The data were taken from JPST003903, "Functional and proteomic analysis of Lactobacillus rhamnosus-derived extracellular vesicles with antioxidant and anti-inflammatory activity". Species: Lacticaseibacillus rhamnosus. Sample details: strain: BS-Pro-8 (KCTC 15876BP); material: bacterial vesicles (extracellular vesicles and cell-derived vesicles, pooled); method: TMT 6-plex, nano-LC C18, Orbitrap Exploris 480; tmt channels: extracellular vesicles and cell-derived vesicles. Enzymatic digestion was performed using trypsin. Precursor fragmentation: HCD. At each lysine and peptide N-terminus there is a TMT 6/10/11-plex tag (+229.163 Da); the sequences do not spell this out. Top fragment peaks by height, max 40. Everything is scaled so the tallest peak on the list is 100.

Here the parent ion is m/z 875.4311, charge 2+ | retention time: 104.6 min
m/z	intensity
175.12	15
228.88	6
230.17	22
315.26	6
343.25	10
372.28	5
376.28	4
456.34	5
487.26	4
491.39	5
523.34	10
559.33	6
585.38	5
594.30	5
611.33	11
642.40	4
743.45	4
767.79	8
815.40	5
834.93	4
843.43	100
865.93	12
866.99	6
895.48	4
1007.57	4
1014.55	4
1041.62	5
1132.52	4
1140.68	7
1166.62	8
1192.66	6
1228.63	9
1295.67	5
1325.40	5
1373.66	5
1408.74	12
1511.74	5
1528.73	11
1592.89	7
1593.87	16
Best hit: M[+15.9949]IQGSYAFSMVDR
Probability correct: 90%
Alternative assignments: nothing close
Elemental formula: C73[13C]4H121N18[15N]O23S2; Theoretical neutral mass: 1748.8429 Da; Intensity explained: 40%; Source protein: Glutamine--fructose-6-phosphate aminotransferase [isomerizing] (glmS, A0AAP8J3B0); Species: Lacticaseibacillus rhamnosus; Measured neutral mass: 1748.848 Da
Fragment assignments:
175.12	15	y1
228.88	6	unknown
230.17	22	whole tag
315.26	6	unknown
343.25	10	unknown
372.28	5	unknown
376.28	4	unknown
456.34	5	unknown
487.26	4	unknown
491.39	5	unknown
523.34	10	unknown
559.33	6	unknown
585.38	5	unknown
594.30	5	unknown
611.33	11	unknown
642.40	4	unknown
743.45	4	unknown
767.79	8	unknown
815.40	5	unknown
834.93	4	unknown
843.43	100	precursor-CH4SO(2+)
865.93	12	unknown
866.99	6	unknown
895.48	4	unknown
1007.57	4	unknown
1014.55	4	unknown
1041.62	5	unknown
1132.52	4	y10
1140.68	7	unknown
1166.62	8	unknown
1192.66	6	unknown
1228.63	9	unknown
1295.67	5	unknown
1325.40	5	unknown
1373.66	5	y12
1408.74	12	unknown
1511.74	5	b12-CH4SO
1528.73	11	unknown
1592.89	7	unknown
1593.87	16	unknown
Likely co-fragmented peptide: ILEGTIANVPPQGGR (2+), giving 456.34 b2, 585.38 b3, 611.33 y6, 642.40 b4, 743.45 b5, 895.48 y9, 1041.62 b8, 1140.68 b9, 1295.67 y13